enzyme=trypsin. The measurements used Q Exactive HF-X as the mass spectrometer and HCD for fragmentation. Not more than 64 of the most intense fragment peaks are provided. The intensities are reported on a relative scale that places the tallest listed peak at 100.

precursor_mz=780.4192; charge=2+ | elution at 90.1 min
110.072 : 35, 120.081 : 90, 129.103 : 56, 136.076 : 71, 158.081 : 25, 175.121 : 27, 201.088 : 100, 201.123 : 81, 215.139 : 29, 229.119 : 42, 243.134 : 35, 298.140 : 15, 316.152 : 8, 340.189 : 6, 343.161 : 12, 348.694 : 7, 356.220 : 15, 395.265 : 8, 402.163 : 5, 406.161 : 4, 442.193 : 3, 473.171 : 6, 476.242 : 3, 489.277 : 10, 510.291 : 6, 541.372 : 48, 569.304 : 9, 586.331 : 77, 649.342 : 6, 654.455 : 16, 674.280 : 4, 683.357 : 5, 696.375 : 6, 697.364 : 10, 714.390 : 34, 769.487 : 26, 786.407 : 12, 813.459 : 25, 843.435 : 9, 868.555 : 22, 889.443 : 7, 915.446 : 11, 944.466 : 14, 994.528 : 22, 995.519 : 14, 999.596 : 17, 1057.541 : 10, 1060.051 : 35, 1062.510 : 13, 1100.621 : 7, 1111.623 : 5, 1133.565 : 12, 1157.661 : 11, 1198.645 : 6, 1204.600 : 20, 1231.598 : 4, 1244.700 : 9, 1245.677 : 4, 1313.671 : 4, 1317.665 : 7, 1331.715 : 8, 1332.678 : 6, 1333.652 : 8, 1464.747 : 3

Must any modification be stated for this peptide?
The answer is no.

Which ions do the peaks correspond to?
y(5)	541.372
y(6)	654.455
y(7)	769.487
y(8)	868.555
y(9)	999.596
y(10)	1100.621
y(11)	1157.661
y(12)	1244.700
y(13)	1331.715
b(2)	229.119
b(3)	316.152
y(1)-H2O	129.103
y(14)-NH3++	714.390
b(3)-H2O	298.140
b(5)-H2O	442.193
b(7)-H2O	674.280
a(2)	201.123
int(IPAL)	395.265

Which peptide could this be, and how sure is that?
- DLSSGTMVDIPALIK [firm]

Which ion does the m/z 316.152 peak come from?
The signal at m/z 316.152 is annotated b(3): the first 3 residues (DLS), charge 1+.

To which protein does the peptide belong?
Death-associated protein kinase 1 (Dapk1, Q80YE7), residues 1094 to 1108.